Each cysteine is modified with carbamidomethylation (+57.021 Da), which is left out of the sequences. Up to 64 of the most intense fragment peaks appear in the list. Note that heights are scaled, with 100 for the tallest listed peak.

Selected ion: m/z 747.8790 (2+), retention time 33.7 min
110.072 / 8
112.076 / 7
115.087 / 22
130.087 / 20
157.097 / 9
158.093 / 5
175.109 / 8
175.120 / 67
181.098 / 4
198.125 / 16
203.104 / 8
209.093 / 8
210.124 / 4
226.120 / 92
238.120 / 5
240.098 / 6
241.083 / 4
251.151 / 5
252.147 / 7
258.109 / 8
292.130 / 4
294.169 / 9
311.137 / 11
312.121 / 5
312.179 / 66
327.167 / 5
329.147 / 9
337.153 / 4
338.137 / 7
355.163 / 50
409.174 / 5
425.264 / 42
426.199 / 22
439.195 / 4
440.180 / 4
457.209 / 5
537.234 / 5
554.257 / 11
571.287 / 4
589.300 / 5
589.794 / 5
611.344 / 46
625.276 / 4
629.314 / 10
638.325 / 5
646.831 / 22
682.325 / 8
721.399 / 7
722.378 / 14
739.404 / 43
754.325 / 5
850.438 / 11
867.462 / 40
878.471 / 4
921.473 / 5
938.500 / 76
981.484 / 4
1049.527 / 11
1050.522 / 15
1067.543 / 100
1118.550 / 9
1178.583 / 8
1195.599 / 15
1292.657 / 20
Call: TTPQEAQQWLHR
Reliability: almost certain
Competing matches: none close
PTMs: none | Theoretical neutral mass: 1493.7375 Da | Precursor error: +4.0 ppm | Share of listed intensity explained: 83% | Source protein: Alpha-globin transcription factor CP2 (TFCP2, Q12800) | Location: 328-339 | Species: Homo sapiens | Precursor neutral mass: 1493.743 Da | Order not shown by the fragments: none
Ions assigned:
y8 1067.543
int PQ 226.120
y7 938.500
y1 175.120
y2 312.179
int PQE 355.163
y4 611.344
y5 739.404
y3 425.264
y6 867.462
y10++ 646.831
int PQEA 426.199
y10 1292.657
int PQ-CO 198.125
y9 1195.599
y8-NH3 1050.522
y5-NH3 722.378
int QEA-H2O 311.137
y6-NH3 850.438
int PQEAQ 554.257
y8-H2O 1049.527
y2-H2O 294.169
int QEA 329.147
a2 175.109
H immonium 110.072
b2 203.104
int QE 258.109
y9-NH3 1178.583
int QE-H2O 240.098
y7-NH3 921.473
y9-NH3++ 589.794
y9-H2O++ 589.300
int TPQ 327.167
y1-NH3 158.093
int LH 251.151
int QEAQ 457.209
int PQE-H2O 337.153

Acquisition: The material is from Homo sapiens. These are HCD spectra.